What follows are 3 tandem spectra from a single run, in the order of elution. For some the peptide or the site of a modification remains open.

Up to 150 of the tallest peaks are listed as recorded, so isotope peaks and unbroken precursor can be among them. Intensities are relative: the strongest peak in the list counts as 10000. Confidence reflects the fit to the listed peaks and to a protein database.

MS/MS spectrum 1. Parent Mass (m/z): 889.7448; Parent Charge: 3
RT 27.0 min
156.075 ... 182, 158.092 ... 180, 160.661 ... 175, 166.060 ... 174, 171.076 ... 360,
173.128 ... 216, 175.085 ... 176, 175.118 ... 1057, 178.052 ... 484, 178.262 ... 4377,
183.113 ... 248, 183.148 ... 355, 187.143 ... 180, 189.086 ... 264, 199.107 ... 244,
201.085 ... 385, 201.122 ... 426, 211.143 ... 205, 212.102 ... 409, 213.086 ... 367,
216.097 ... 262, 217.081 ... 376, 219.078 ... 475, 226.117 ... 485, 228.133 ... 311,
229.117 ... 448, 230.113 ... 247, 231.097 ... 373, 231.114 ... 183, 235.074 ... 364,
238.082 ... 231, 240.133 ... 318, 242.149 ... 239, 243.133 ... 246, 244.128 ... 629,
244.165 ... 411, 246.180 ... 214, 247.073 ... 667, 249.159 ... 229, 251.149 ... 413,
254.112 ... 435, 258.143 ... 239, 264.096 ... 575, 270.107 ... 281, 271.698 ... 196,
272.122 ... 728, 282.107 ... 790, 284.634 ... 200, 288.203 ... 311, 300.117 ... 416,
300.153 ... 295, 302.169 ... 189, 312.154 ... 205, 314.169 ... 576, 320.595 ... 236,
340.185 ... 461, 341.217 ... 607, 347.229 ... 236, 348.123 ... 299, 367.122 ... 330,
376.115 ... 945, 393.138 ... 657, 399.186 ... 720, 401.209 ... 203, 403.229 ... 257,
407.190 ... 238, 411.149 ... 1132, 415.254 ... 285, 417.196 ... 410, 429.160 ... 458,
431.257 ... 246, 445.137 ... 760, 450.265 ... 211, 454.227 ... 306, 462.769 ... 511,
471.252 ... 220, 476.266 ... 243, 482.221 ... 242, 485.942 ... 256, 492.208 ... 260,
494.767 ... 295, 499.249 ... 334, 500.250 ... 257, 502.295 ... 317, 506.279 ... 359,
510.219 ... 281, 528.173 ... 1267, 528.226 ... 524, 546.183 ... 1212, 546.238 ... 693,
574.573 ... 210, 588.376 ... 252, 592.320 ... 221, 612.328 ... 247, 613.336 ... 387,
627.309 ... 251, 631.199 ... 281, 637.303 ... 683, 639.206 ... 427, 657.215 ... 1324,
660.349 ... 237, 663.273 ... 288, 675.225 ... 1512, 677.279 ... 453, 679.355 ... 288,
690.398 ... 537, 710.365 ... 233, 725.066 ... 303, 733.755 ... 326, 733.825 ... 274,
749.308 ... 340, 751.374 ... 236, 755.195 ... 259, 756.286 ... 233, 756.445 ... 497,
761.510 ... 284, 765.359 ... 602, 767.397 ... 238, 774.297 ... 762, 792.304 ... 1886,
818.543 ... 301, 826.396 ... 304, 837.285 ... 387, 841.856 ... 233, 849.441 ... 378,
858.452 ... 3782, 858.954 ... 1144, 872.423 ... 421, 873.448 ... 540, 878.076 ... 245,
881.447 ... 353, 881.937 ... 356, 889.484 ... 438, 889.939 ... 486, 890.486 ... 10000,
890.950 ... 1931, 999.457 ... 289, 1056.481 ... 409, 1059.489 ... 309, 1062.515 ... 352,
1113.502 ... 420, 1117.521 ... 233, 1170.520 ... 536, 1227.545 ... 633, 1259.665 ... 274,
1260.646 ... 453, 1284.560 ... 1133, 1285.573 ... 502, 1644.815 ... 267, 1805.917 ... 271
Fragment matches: no assignments
Top hit: unassigned

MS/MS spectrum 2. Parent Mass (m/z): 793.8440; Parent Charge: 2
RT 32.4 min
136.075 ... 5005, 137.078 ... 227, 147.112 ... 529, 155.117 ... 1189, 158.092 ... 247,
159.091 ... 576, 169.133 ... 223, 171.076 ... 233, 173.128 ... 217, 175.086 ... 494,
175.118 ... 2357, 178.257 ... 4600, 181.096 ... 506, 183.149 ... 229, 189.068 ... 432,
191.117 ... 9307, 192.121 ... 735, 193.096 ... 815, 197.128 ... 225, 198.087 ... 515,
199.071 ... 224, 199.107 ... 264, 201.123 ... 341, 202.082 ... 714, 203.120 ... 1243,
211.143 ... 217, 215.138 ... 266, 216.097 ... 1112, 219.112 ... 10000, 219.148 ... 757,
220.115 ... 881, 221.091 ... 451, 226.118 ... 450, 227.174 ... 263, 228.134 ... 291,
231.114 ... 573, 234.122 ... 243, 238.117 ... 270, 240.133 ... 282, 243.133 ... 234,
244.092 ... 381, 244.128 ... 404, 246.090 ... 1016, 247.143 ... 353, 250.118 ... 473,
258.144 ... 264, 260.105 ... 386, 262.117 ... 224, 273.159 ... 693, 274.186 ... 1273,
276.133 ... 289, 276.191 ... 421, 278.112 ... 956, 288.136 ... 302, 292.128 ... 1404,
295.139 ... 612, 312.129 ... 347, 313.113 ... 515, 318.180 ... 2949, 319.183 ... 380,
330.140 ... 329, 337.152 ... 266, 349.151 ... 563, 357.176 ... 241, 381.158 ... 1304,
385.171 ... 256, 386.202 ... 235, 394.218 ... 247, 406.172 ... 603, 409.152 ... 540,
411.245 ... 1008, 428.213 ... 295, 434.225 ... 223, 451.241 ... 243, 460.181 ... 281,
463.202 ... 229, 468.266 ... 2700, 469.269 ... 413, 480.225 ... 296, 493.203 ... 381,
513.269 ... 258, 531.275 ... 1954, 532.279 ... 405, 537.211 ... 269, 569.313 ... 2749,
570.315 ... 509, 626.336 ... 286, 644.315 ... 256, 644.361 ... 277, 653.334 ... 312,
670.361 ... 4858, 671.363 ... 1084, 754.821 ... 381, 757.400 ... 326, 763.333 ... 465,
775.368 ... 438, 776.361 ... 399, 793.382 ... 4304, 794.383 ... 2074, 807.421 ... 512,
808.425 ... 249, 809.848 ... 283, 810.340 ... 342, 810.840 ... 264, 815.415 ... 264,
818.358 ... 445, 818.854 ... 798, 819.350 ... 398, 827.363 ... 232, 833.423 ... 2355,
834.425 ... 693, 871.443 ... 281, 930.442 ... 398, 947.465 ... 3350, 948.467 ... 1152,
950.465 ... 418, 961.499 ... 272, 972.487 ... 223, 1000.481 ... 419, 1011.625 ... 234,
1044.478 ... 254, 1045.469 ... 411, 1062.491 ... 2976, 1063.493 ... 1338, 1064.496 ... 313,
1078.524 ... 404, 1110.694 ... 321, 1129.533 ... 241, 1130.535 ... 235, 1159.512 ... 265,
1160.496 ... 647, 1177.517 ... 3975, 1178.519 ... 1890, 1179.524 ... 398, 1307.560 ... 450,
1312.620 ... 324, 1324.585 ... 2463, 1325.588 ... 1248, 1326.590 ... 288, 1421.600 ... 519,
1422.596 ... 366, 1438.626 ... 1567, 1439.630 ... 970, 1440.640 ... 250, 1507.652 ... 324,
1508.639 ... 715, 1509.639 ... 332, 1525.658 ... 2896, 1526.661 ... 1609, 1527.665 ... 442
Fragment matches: no assignments
Top hit: not identified

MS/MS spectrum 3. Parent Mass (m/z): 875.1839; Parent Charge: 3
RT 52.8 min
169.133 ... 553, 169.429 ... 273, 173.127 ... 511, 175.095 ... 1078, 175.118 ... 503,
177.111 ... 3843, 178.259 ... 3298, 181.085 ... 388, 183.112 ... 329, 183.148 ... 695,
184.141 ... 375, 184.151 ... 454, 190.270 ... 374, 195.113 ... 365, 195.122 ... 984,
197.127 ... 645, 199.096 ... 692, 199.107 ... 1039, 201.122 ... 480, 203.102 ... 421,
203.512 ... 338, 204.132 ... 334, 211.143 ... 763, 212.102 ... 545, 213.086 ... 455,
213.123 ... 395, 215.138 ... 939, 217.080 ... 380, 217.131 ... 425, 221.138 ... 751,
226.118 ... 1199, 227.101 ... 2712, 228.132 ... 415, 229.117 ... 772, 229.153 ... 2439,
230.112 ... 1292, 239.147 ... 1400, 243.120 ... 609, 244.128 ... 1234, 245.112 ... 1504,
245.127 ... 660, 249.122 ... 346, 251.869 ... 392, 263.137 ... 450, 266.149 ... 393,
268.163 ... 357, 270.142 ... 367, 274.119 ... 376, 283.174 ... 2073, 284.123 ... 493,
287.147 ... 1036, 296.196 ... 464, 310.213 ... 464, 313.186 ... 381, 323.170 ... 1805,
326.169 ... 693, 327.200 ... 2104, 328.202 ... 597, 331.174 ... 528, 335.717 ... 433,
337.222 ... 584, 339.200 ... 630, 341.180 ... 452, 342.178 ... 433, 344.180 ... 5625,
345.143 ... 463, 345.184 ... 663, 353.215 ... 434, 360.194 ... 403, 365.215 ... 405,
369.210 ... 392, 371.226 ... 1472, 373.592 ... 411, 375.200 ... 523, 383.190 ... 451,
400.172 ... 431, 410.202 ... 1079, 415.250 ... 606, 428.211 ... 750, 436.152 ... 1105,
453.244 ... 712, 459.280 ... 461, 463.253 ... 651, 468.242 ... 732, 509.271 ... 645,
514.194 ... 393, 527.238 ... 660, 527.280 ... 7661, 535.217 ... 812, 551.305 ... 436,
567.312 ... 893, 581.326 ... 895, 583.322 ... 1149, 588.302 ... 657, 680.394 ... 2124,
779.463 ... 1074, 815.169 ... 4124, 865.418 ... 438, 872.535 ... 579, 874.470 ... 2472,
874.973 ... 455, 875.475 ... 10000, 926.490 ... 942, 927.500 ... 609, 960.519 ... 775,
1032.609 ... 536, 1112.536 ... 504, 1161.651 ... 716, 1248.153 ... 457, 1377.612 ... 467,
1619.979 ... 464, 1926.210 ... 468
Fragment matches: no assignments
Top hit: unidentified

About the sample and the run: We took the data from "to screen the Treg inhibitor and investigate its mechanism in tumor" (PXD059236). Material from Homo sapiens was analysed. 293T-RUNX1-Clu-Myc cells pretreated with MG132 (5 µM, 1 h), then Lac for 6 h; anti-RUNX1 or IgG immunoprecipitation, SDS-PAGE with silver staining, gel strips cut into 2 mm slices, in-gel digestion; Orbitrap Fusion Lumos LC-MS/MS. Sample details: strain: HEK293T expressing RUNX1-Clu-Myc; genotype: overexpression of RUNX1-Clu-Myc; treatment: MG132 then Lanatoside C; dose: MG132 5 µM; time: MG132 1 h, then Lanatoside C 6 h. Proteolytic enzyme: trypsin. Mass spectrometer: Orbitrap Fusion Lumos. Fragmentation method: HCD.